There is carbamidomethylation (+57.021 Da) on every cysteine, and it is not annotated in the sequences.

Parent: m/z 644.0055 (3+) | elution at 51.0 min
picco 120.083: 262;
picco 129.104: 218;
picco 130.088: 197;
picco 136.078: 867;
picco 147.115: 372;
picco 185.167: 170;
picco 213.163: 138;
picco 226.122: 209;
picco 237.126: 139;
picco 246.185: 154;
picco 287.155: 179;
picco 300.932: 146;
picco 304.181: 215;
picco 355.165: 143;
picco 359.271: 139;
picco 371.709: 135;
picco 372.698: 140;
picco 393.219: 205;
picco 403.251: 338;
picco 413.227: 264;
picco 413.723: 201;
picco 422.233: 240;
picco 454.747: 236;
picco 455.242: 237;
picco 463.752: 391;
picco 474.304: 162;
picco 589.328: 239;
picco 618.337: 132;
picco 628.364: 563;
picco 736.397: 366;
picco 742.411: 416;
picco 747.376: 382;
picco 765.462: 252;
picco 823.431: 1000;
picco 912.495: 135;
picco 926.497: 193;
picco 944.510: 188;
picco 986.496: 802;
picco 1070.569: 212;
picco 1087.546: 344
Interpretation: FRVPQNTTYSFDDLVK
How sure: 99%
Not ruled out: none
Elemental formula: C88H132N22O27 | Theoretical neutral mass: 1928.9632 Da | Precursor error: +16.3 ppm | Share of listed intensity explained: 79% | Bonds covered: 13 of 15 | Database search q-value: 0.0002 | Protein's organism: Carnobacterium divergens | Measured neutral mass: 1928.995 Da
Assigned peaks:
y7 823.431
Y immonium 136.078
y8 986.496
b5 628.364
b6 742.411
b8-H2O²⁺ 463.752
y1 147.115
y6 736.397
y9 1087.546
b3 403.251
b7-H2O²⁺ 413.227
F immonium 120.083
b7²⁺ 422.233
y5 589.328
y1-H2O 129.104
b2 304.181
PQ internal 226.122
b7-NH3²⁺ 413.723
y1-NH3 130.088
b8-H2O 926.497
b8 944.510
b2-NH3 287.155
LV-CO internal 185.167
y4 474.304
y2 246.185
y3 359.271
LV internal 213.163
b6²⁺ 371.709

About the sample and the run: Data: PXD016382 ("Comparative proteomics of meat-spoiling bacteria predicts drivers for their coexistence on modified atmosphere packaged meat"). Experimental condition: material: bacterial cells; medium: meat simulation medium; time: exponential growth phase. Protease used: trypsin. MS/MS on Q Exactive HF-X, fragmentation by HCD.